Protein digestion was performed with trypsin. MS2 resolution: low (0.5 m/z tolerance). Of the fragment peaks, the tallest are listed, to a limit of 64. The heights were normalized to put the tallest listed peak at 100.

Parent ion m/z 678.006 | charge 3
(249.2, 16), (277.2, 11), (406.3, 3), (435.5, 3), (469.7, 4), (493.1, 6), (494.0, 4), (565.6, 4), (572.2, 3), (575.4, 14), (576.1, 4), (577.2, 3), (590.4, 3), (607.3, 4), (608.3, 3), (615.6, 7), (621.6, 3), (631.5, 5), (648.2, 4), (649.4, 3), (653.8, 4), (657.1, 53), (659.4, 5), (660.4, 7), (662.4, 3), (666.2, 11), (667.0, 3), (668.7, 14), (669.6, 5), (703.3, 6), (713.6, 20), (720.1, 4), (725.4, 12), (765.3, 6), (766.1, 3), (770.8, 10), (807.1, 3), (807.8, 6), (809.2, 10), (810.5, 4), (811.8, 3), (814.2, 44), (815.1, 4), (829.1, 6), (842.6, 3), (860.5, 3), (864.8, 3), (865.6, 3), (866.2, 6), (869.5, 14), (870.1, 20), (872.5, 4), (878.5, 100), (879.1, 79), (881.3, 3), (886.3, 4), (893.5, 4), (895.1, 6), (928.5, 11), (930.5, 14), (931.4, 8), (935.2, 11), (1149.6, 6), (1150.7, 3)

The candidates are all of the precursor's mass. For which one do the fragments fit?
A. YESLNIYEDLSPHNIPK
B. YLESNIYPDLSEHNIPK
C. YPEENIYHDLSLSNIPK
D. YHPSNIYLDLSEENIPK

Answer B: YLESNIYPDLSEHNIPK. Matched b and y ions stand at 12 for A, 16 for B, 4 for C and 5 for D.

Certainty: 99%
Peak annotations:
m/z 878.5: y15²⁺
m/z 657.1: y11²⁺
m/z 814.2: y14²⁺
m/z 713.6: y12²⁺
m/z 249.2: a2
m/z 575.4: y10²⁺
m/z 869.5: y15-H2O²⁺
m/z 277.2: b2
m/z 935.2: y16²⁺
m/z 770.8: y13²⁺
m/z 1149.6: y10
m/z 895.1: b15²⁺
m/z 607.3: b5
m/z 1150.7: y10 13C
m/z 406.3: b3